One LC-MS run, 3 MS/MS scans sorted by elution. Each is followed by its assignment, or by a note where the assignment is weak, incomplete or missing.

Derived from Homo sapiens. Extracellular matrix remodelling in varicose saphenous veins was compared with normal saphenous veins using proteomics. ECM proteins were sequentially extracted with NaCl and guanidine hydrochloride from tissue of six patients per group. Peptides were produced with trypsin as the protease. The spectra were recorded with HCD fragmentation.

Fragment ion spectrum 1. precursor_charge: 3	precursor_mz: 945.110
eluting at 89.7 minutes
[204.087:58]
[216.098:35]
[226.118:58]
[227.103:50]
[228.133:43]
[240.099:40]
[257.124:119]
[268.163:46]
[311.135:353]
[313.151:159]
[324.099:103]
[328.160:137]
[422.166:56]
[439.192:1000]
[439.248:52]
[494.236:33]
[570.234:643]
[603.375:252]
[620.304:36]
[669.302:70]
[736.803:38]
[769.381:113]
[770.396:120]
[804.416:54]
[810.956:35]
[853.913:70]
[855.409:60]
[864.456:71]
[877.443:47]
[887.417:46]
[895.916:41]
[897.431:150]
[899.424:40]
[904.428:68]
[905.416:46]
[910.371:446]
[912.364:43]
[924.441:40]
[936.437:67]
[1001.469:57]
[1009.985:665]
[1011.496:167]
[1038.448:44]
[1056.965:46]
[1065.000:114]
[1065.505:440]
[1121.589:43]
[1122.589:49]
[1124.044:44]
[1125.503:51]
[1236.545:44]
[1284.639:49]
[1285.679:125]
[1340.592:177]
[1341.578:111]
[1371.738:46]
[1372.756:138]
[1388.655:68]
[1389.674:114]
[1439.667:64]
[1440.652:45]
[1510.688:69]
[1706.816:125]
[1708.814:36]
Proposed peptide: QAQQMVQ(+0.98)PQSPVAVSQSKPGC(+57.02)YDNGK
P(correct): 60%
Alternatives: Q(+0.98)AQQMVQPQSPVAVSQSKPGC(+57.02)YDNGK, 15%; QAQQ(+0.98)MVQPQSPVAVSQSKPGC(+57.02)YDNGK, 10%
Protein: Fibronectin (FN1, P02751)
Peaks accounted for (top candidate):
[204.087:58] [?]
[216.098:35] [QS internal]
[226.118:58] [PQ internal]
[227.103:50] [Q(+0.98)P internal]
[228.133:43] [?]
[240.099:40] [?]
[257.124:119] [QQ internal]
[268.163:46] [PVA internal]
[311.135:353] [b3-NH3]
[313.151:159] [PQS internal]
[324.099:103] [C(+57.02)Y internal]
[328.160:137] [b3]
[422.166:56] [?]
[439.192:1000] [b4-NH3]
[439.248:52] [?]
[494.236:33] [?]
[570.234:643] [b5-NH3]
[603.375:252] [?]
[620.304:36] [?]
[669.302:70] [b6-NH3]
[736.803:38] [?]
[769.381:113] [?]
[770.396:120] [?]
[804.416:54] [?]
[810.956:35] [?]
[853.913:70] [y16(2+)]
[855.409:60] [?]
[864.456:71] [?]
[877.443:47] [?]
[887.417:46] [?]
[895.916:41] [?]
[897.431:150] [y17(2+)]
[899.424:40] [?]
[904.428:68] [?]
[905.416:46] [?]
[910.371:446] [y8]
[912.364:43] [?]
[924.441:40] [?]
[936.437:67] [?]
[1001.469:57] [y19-NH3(2+)]
[1009.985:665] [y19(2+)]
[1011.496:167] [?]
[1038.448:44] [?]
[1056.965:46] [?]
[1065.000:114] [?]
[1065.505:440] [y20-H2O(2+)]
[1121.589:43] [?]
[1122.589:49] [?]
[1124.044:44] [y21(2+)]
[1125.503:51] [y10]
[1236.545:44] [y11-NH3]
[1284.639:49] [?]
[1285.679:125] [?]
[1340.592:177] [y12]
[1341.578:111] [?]
[1371.738:46] [?]
[1372.756:138] [?]
[1388.655:68] [?]
[1389.674:114] [?]
[1439.667:64] [y13]
[1440.652:45] [?]
[1510.688:69] [y14]
[1706.816:125] [y16]
[1708.814:36] [b16]

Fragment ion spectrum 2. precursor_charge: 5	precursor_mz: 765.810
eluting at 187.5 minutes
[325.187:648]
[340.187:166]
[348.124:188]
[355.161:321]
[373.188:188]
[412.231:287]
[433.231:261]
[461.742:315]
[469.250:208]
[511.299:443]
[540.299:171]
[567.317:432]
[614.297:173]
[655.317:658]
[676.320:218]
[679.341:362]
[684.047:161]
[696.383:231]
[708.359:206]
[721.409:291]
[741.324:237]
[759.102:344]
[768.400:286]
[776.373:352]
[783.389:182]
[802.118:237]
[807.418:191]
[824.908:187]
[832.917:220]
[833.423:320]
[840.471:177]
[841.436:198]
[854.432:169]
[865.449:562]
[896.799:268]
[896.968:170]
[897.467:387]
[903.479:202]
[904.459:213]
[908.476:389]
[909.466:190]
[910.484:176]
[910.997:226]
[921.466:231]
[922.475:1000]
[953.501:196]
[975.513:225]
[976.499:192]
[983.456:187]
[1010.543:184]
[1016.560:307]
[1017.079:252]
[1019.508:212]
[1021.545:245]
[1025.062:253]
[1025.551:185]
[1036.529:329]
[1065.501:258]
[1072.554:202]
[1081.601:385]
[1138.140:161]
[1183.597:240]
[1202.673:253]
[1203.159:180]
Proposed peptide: LEPQVPEQWAELELIVQRPGPVPAHSLC(+57.02)GHLVPK picked at isotope +1
P(correct): 80%
Alternatives: LEPQVPEQ(+0.98)WAELELIVQRPGPVPAHSLC(+57.02)GHLVPK, 5%
Protein: Laminin subunit beta-2 (LAMB2, P55268)
Peaks accounted for (top candidate):
[325.187:648] [PQV internal]
[340.187:166] [b3]
[348.124:188] [?]
[355.161:321] [EPQ internal]
[373.188:188] [?]
[412.231:287] [?]
[433.231:261] [?]
[461.742:315] [?]
[469.250:208] [?]
[511.299:443] [?]
[540.299:171] [?]
[567.317:432] [b5]
[614.297:173] [?]
[655.317:658] [?]
[676.320:218] [?]
[679.341:362] [PQVPEQ internal]
[684.047:161] [?]
[696.383:231] [?]
[708.359:206] [?]
[721.409:291] [y20(3+)]
[741.324:237] [PEQWAE internal]
[759.102:344] [y21(3+)]
[768.400:286] [?]
[776.373:352] [b7-NH3]
[783.389:182] [?]
[802.118:237] [y22(3+)]
[807.418:191] [?]
[824.908:187] [?]
[832.917:220] [?]
[833.423:320] [?]
[840.471:177] [?]
[841.436:198] [?]
[854.432:169] [?]
[865.449:562] [?]
[896.799:268] [?]
[896.968:170] [?]
[897.467:387] [?]
[903.479:202] [?]
[904.459:213] [?]
[908.476:389] [?]
[909.466:190] [?]
[910.484:176] [?]
[910.997:226] [?]
[921.466:231] [b8]
[922.475:1000] [b8 M+1]
[953.501:196] [?]
[975.513:225] [y18(2+)]
[976.499:192] [?]
[983.456:187] [?]
[1010.543:184] [y9]
[1016.560:307] [y19-NH3(2+)]
[1017.079:252] [?]
[1019.508:212] [?]
[1021.545:245] [?]
[1025.062:253] [y19(2+)]
[1025.551:185] [?]
[1036.529:329] [?]
[1065.501:258] [?]
[1072.554:202] [?]
[1081.601:385] [y20(2+)]
[1138.140:161] [y21(2+)]
[1183.597:240] [?]
[1202.673:253] [y22(2+)]
[1203.159:180] [?]

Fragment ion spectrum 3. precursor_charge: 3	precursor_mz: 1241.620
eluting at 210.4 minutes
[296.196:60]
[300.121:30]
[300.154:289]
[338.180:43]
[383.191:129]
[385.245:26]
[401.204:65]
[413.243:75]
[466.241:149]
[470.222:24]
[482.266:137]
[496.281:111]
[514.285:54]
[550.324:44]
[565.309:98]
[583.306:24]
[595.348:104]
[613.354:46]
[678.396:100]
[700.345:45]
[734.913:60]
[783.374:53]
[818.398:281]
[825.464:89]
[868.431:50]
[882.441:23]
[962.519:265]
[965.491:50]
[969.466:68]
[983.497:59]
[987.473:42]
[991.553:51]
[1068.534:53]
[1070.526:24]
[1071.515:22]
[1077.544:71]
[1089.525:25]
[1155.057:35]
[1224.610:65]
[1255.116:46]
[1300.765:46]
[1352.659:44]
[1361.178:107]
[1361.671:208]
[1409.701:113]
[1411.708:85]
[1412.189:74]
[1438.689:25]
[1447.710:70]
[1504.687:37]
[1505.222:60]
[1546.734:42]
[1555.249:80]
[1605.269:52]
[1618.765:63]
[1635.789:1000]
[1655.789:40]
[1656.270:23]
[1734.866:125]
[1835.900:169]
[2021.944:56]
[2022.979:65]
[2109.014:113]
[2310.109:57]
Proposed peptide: LGELTVTDATPDSLSLSWTVPEGQFDHFLVQYR picked at isotope +1
P(correct): 90%
Alternatives: -
Modified residues: none; Protein: Tenascin-X (TNXB, P22105)
Peaks accounted for:
[296.196:60] [?]
[300.121:30] [PDS internal]
[300.154:289] [b3]
[338.180:43] [y2]
[383.191:129] [VPEG internal]
[385.245:26] [a4]
[401.204:65] [GELT internal]
[413.243:75] [b4]
[466.241:149] [y3]
[470.222:24] [?]
[482.266:137] [?]
[496.281:111] [b5-H2O]
[514.285:54] [b5]
[550.324:44] [?]
[565.309:98] [y4]
[583.306:24] [?]
[595.348:104] [b6-H2O]
[613.354:46] [b6]
[678.396:100] [y5]
[700.345:45] [?]
[734.913:60] [?]
[783.374:53] [?]
[818.398:281] [y13(2+)]
[825.464:89] [y6]
[868.431:50] [?]
[882.441:23] [b9-H2O]
[962.519:265] [y7]
[965.491:50] [?]
[969.466:68] [?]
[983.497:59] [b10-H2O]
[987.473:42] [?]
[991.553:51] [?]
[1068.534:53] [?]
[1070.526:24] [?]
[1071.515:22] [?]
[1077.544:71] [y8]
[1089.525:25] [?]
[1155.057:35] [y19(2+)]
[1224.610:65] [y9]
[1255.116:46] [y21(2+)]
[1300.765:46] [?]
[1352.659:44] [y10]
[1361.178:107] [y23(2+)]
[1361.671:208] [y23(2+) M+1]
[1409.701:113] [y11]
[1411.708:85] [y24(2+)]
[1412.189:74] [?]
[1438.689:25] [y25-NH3(2+)]
[1447.710:70] [?]
[1504.687:37] [?]
[1505.222:60] [?]
[1546.734:42] [y27-NH3(2+)]
[1555.249:80] [y27(2+)]
[1605.269:52] [?]
[1618.765:63] [y13-NH3]
[1635.789:1000] [y13]
[1655.789:40] [?]
[1656.270:23] [?]
[1734.866:125] [y14]
[1835.900:169] [y15]
[2021.944:56] [?]
[2022.979:65] [?]
[2109.014:113] [y17]
[2310.109:57] [?]